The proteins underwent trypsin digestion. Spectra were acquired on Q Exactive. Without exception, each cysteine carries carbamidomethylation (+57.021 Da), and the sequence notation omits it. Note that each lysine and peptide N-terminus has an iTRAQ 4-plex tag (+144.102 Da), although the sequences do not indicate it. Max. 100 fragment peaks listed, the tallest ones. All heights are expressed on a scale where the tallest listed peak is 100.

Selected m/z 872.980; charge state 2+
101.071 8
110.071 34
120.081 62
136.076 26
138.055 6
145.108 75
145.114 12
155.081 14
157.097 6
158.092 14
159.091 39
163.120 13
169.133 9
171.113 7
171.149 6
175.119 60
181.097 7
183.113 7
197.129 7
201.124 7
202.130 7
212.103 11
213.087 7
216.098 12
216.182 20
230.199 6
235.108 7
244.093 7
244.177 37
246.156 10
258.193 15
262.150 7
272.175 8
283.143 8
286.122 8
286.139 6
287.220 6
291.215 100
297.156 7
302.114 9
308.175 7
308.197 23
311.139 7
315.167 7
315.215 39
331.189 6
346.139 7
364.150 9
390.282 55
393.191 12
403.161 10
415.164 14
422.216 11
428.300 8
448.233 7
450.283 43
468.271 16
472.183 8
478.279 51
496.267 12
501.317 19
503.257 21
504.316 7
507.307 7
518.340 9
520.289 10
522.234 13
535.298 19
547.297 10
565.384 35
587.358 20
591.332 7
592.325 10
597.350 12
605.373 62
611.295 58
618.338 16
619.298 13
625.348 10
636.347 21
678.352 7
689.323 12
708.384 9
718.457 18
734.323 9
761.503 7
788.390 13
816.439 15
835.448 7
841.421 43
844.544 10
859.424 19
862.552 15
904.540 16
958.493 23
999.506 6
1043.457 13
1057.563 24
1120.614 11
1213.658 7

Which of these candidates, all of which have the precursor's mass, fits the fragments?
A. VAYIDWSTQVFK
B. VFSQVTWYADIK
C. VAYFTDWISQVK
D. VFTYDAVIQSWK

Answer: C
For the b and y ions, the match counts are 5 for A, 3 for B, 12 for C and 4 for D.

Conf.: very high, 99%
Annotation: 291.215 is y1 | 390.282 is y2 | 518.340 is y3 | 605.373 is y4 | 718.457 is y5 | 904.540 is y6 | 1120.614 is y8 | 244.177 is b1 | 315.215 is b2 | 478.279 is b3 | 625.348 is b4 | 841.421 is b6 | 501.317 is y3-NH3 | 587.358 is y4-H2O | 708.384 is b5-H2O | 216.182 is a1 | 287.220 is a2 | 450.283 is a3 | 597.350 is a4 | 183.113 is internal-IS-H2O | 201.124 is internal-IS | 216.098 is internal-SQ | 235.108 is internal-AY | 283.143 is internal-YF-CO | 297.156 is internal-SQV-H2O | 302.114 is internal-DW | 311.139 is internal-YF | 315.167 is internal-SQV | 346.139 is internal-FTD-H2O | 364.150 is internal-FTD | 403.161 is internal-TDW | 101.071 is imm. Q | 120.081 is imm. F | 136.076 is imm. Y | 159.091 is imm. W | 145.108 is intact tag